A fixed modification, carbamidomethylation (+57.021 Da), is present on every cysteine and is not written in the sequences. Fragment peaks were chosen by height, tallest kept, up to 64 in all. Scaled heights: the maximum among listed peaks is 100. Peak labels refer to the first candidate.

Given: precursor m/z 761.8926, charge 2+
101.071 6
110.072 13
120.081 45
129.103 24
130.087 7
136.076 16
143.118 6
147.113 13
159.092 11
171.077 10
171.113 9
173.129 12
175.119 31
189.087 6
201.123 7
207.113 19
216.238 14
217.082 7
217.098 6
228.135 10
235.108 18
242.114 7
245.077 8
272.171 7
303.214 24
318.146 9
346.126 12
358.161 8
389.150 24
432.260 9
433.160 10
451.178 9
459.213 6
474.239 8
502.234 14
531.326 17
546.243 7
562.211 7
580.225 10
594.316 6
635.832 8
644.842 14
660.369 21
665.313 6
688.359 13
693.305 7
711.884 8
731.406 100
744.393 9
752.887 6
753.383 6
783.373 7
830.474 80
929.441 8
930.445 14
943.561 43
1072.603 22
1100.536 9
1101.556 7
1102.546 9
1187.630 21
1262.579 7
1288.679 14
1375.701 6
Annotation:
- y1, 175.119
- y2, 303.214
- y3, 432.260
- y4, 531.326
- y5, 660.369
- y6, 731.406
- y7, 830.474
- y8, 943.561
- y9, 1072.603
- y10, 1187.630
- y10(2+), 594.316
- y11, 1288.679
- y11(2+), 644.842
- y12, 1375.701
- y12(2+), 688.359
- b2, 235.108
- b4, 451.178
- b5, 580.225
- b6, 693.305
- y11-H2O(2+), 635.832
- b2-H2O, 217.098
- b3-H2O, 318.146
- b5-H2O, 562.211
- a2, 207.113
- a6, 665.313
- p-H2O(2+), 752.887
- p-NH3(2+), 753.383
- VA-CO internal, 143.118
- ST-H2O internal, 171.077
- VA internal, 171.113
- ST internal, 189.087
- TD internal, 217.082
- DE internal, 245.077
- TDE internal, 346.126
- DEL internal, 358.161
- STDE internal, 433.160
- TDEL internal, 459.213
- immonium F, 120.081
Assignment: FSTDELVAEVEKR, near certain
Mods: none | Formula: C66H107N17O24 | Calculated mass: 1521.7675 Da | Precursor mass error: +2.1 ppm | Matched intensity: 70% | Cleavages seen: 12 of 12 | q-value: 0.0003 | Observed mass: 1521.771 Da | Cleavage: one end was not made by the enzyme | Stretches of unproven order: none

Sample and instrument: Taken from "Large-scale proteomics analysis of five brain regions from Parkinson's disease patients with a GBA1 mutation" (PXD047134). Sampled organism(s): Homo sapiens. Conditions of this sample: material: brain tissue; clinical group: idiopathic Parkinson's disease. Proteolytic enzyme: trypsin. Tandem mass spectra were obtained on Q Exactive HF by means of HCD fragmentation.